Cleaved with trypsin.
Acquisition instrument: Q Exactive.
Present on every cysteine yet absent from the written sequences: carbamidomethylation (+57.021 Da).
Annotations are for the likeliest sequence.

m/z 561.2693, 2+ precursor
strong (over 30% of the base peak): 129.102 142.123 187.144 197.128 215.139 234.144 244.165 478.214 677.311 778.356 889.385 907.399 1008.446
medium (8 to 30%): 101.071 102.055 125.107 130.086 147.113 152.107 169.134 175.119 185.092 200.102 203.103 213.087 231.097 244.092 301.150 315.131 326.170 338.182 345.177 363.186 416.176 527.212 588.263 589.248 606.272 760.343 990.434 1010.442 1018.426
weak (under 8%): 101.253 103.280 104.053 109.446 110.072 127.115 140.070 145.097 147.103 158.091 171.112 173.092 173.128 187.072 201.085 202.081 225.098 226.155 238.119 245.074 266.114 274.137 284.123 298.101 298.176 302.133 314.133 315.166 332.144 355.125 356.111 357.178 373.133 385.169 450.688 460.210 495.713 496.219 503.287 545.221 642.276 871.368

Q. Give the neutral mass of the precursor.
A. From (m/z − 1.00728) × 2 we get 1120.524 Da.

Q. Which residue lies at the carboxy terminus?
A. Lysine [K].

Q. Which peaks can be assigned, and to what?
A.
- 147.113: y1+
- 234.144: y2+
- 363.186: y3+
- 478.214: y4+
- 606.272: y5+
- 677.311: y6+
- 778.356: y7+
- 907.399: y8+
- 1008.446: y9+
- 215.139: b2+
- 129.102: y1-H2O+
- 130.086: y1-NH3+
- 345.177: y3-H2O+
- 588.263: y5-H2O+
- 589.248: y5-NH3+
- 760.343: y7-H2O+
- 889.385: y8-H2O+
- 990.434: y9-H2O+
- 496.219: y9-NH3++
- 197.128: b2-H2O+
- 326.170: b3-H2O+
- 871.368: b8-NH3+
- 187.144: a2+
- 145.097: internal TA-CO
- 173.092: internal TA
- 200.102: internal AQ
- 203.103: internal TE-CO
- 213.087: internal TE-H2O
- 231.097: internal TE
- 244.092: internal QD
- 245.074: internal DE
- 284.123: internal ETA-H2O
- 301.150: internal TAQ
- 302.133: internal ETA
- 314.133: internal TET-H2O
- 315.131: internal AQD
- 332.144: internal TET
- 355.125: internal QDE-H2O
- 373.133: internal QDE
- 416.176: internal TAQD
- 101.071: imm(Q)
- 102.055: imm(E)

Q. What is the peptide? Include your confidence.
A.
1) ITETAQDESK (99%)